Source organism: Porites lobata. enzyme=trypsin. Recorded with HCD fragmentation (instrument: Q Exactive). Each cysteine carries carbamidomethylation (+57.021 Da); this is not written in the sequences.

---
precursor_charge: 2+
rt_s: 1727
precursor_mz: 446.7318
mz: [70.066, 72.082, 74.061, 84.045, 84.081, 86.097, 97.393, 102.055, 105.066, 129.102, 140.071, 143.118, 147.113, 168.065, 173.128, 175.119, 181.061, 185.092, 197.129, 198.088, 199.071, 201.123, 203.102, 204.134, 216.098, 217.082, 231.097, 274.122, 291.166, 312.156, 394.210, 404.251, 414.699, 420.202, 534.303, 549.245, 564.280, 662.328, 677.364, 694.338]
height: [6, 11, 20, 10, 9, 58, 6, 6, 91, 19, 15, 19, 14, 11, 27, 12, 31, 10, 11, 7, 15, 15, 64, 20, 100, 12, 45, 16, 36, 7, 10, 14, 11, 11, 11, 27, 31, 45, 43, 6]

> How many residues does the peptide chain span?
Peptide length = 8 residues.

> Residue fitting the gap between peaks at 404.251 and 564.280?
The peaks are 160.029 apart, matching cysteine (C) with carbamidomethylation with residue mass 160.031.

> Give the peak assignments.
[(147.113, "y1 +K"), (204.134, "y2 +G"), (291.166, "y3 +S"), (404.251, "y4 +L"), (564.280, "y5 +C"), (677.364, "y6 +I"), (216.098, "b2 +SQ"), (129.102, "y1-18"), (394.210, "y7-18^2"), (198.088, "b2-18"), (199.071, "b2-17"), (312.156, "b3-17"), (84.045, "imm. Q-17"), (84.081, "imm. K-17"), (86.097, "imm. L/I")]

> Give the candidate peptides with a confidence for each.
1. SQICLSGK (99%)